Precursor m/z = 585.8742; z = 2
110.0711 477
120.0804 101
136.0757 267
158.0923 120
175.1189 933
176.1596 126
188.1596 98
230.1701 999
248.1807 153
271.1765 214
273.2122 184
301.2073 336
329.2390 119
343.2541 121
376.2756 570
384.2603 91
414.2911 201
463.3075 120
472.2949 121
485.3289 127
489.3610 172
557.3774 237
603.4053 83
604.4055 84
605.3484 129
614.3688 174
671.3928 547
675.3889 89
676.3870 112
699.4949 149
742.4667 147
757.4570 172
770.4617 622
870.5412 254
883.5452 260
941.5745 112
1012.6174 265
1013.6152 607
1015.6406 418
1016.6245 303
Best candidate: (+229.16)-ALAEGVLLR
Reliability: near certain, 99%
Modified residues: a TMT 6/10/11-plex tag on the N-terminus; Formula: C50[13C]4H96N13[15N]O14; Mass error: +0.3 ppm; Bond coverage: 8 of 8; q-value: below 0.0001; Source protein: Glutathione synthetase (Gss, P46413); Position in protein: 26-34; Taxon: Rattus norvegicus
Peak labels: 158.0923 y1-17, 175.1189 y1, 230.1701 cleaved tag, 271.1765 y2-17, 273.2122 a1, 301.2073 b1, 384.2603 y3-17, 414.2911 b2, 485.3289 b3, 557.3774 y5, 614.3688 b4, 671.3928 b5, 742.4667 a6, 757.4570 y7, 770.4617 b6, 870.5412 y8, 883.5452 b7

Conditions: This sample is of Rattus norvegicus origin. Recorded for this sample: strain: INS-1E; material: cell lysate; medium: Krebs-Ringer bicarbonate HEPES buffer; multiplexed conditions: high glucose 16.7 mM and low glucose 2.5 mM at 5, 30 and 60 min. The peptides result from digestion with trypsin. Instrument | LTQ Orbitrap Elite.